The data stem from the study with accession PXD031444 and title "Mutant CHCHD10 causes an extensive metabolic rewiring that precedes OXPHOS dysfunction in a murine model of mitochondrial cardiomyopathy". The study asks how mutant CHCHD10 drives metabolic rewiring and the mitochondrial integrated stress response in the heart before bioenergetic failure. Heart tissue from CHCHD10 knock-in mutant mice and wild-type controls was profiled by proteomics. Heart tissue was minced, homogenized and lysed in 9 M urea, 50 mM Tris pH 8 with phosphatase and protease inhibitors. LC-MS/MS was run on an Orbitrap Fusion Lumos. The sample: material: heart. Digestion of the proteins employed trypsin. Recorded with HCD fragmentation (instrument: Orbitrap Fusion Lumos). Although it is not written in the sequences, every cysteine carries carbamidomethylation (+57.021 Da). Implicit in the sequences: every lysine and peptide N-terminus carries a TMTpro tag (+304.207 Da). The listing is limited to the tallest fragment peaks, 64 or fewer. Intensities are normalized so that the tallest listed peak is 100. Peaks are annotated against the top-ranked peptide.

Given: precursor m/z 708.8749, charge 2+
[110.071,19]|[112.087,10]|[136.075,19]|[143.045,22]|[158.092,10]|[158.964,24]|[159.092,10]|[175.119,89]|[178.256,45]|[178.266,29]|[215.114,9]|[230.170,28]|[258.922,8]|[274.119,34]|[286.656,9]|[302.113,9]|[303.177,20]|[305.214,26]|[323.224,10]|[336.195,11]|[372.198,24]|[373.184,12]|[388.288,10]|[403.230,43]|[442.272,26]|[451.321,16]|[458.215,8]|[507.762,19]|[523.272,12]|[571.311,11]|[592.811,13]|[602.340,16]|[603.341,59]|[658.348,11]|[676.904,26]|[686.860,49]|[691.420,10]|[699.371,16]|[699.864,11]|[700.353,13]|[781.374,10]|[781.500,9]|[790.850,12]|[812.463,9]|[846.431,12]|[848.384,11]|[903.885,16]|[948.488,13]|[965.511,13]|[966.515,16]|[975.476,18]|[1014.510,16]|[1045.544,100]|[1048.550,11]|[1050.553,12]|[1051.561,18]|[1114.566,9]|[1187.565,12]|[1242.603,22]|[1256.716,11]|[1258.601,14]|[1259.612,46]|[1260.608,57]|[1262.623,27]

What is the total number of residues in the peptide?
9 residues long.

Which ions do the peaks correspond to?
175.119 -> y1 | 403.230 -> y3 | 846.431 -> y7 | 975.476 -> y8 | 442.272 -> b1 | 571.311 -> b2 | 699.371 -> b3 | 812.463 -> b4 | 1014.510 -> b6 | 507.762 -> b6++ | 158.092 -> y1-NH3 | 699.864 -> precursor-H2O++ | 700.353 -> precursor-NH3++ | 110.071 -> imm H | 112.087 -> imm R-NH3 | 305.214 -> intact tag

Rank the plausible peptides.
HEQISDLDR
Conf.: 0.99

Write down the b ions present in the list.
b1, b2, b3, b4 and b6.